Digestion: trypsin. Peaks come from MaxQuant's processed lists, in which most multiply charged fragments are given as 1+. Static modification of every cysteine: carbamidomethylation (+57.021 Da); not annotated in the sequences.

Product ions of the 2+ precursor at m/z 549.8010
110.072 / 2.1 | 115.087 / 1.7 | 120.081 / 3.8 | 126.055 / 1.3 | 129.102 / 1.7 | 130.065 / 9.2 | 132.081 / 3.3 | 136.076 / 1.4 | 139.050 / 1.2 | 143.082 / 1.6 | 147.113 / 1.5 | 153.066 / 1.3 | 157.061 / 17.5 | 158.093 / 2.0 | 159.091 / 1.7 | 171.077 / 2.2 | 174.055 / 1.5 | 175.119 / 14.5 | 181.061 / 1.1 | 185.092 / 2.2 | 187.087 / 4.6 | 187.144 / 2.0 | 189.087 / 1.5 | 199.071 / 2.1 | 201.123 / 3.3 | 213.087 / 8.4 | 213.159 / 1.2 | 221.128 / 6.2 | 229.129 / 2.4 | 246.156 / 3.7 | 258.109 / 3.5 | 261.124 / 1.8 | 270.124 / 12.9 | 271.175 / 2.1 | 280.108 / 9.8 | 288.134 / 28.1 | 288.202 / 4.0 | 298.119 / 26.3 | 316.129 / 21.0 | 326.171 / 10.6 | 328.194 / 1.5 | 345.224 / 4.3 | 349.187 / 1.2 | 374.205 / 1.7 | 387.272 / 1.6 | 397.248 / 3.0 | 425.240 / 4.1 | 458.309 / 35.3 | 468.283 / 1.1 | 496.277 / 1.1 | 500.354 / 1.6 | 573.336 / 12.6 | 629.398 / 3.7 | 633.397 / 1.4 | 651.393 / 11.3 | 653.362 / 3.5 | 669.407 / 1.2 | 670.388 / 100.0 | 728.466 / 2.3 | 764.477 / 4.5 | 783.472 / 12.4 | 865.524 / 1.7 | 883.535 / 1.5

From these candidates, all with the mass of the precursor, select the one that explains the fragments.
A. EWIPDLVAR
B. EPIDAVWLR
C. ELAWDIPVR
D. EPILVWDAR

A

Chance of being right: 0.99
Fragment matches:
y6 670.388
y4 458.309
a2 288.134
b2-H2O 298.119
b2 316.129
y1 175.119
y5 573.336
y7 783.472
internal IPD 326.171
internal PD 213.087
y3 345.224
internal PDLV 425.240
y2 246.156
y6-NH3 653.362
y2-NH3 229.129
internal PD-CO 185.092
y1-NH3 158.093
imm. W 159.091
y3-NH3 328.194
internal LV 213.159
internal PDLVA 496.277